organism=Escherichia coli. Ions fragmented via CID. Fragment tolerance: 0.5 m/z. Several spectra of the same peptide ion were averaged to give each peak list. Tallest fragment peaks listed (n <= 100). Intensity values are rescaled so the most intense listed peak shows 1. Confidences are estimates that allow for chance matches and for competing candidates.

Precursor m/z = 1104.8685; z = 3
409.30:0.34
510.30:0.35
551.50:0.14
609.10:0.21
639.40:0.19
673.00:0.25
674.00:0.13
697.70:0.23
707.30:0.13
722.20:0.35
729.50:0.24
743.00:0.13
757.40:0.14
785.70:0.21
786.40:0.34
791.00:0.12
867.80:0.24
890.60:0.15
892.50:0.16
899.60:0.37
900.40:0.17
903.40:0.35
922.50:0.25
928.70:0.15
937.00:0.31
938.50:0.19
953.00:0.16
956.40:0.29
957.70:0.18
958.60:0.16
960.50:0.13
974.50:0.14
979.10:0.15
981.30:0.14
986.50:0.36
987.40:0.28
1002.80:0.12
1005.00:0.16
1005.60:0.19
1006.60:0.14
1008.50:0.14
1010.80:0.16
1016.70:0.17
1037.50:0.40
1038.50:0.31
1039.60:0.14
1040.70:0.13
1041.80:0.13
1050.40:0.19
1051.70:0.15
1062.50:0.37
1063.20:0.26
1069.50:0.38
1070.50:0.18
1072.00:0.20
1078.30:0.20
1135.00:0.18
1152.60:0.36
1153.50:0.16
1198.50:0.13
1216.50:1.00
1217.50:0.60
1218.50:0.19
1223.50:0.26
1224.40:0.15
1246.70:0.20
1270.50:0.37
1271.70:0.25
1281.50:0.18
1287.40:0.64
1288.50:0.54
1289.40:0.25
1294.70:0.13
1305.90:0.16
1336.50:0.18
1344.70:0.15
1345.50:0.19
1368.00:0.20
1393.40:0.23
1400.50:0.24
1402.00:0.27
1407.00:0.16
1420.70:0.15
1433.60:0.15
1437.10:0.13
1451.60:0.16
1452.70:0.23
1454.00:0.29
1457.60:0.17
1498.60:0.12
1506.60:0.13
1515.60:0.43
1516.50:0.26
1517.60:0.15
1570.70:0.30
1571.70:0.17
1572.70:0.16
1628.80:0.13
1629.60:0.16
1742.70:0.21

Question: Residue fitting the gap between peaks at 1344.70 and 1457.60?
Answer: A residue mass of 113.08, that of leucine or isoleucine (L/I), matches the observed gap of 112.90.

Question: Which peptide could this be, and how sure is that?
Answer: SLIAGHM[Oxidation]TEIM[Oxidation]QLLNLDLADDSLM[Oxidation]ETPHR (very high, 99%)

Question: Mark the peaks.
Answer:
409.30,y3
510.30,y4
639.40,y5
673.00,b12++
729.50,b13++
786.40,y6
890.60,b16-H2O++
899.60,b16++ or y7
928.70,y16++
938.50,b9-H2O
956.40,b9
986.50,y8
987.40,y8 isotope
1069.50,b10
1070.50,b10 isotope
1216.50,y10 or b11
1287.40,y11
1288.50,y11 isotope
1344.70,b12
1368.00,y23++
1400.50,y12
1402.00,b25++
1452.70,b26++
1457.60,b13
1498.60,y13-NH3
1515.60,y13
1516.50,y13 isotope
1570.70,b14
1571.70,b14 isotope
1628.80,y14
1742.70,y15

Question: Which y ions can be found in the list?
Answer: y3, y4, y5, y6, y8, y11, y12, y13, y14, y15, y16 and y23.

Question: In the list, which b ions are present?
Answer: b9, b10, b12, b13, b14, b25 and b26.

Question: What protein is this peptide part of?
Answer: GTP cyclohydrolase 1 (folE, P0A6T5), residues 38 to 66.

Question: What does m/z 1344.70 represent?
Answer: m/z 1344.70 is identified as b12, representing the first 12 residues (SLIAGHMTEIMQ), charge 1+.